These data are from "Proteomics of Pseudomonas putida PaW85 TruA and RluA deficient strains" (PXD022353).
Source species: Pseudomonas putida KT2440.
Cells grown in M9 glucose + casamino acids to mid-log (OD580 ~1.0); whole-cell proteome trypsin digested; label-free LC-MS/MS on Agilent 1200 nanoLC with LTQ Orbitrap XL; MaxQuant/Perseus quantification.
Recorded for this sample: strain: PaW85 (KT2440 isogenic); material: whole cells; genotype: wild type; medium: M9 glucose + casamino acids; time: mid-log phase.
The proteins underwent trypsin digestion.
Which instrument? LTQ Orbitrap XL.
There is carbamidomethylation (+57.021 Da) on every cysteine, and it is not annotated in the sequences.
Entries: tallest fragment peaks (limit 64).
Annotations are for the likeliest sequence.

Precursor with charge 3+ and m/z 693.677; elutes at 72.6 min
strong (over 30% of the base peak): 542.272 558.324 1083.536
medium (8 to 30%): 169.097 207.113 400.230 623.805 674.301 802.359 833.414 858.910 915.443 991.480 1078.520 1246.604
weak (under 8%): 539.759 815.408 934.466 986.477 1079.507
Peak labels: 169.10 internal-PA, 207.11 a2, 539.76 y11²⁺, 558.32 y5, 623.81 y13²⁺, 815.41 b8-H2O, 833.41 b8, 858.91 y18²⁺, 934.47 y9, 991.48 y10, 1078.52 y11, 1246.60 y13
Leading candidate: SFKPNTGTPASGGGFDPEKGK
Conf.: 0.90
Other candidates: -
Theoretical neutral mass: 2078.0069 Da | Cleavages seen: 6 of 20 | Source protein: Metal-pseudopaline receptor CntO (PP_3155, Q88I46)
Likely also present: SDVPALQNCPQR (2+), giving 400.23 y3, 674.30 y5, 802.36 y6, 915.44 y7, 986.48 y8, 1083.54 y9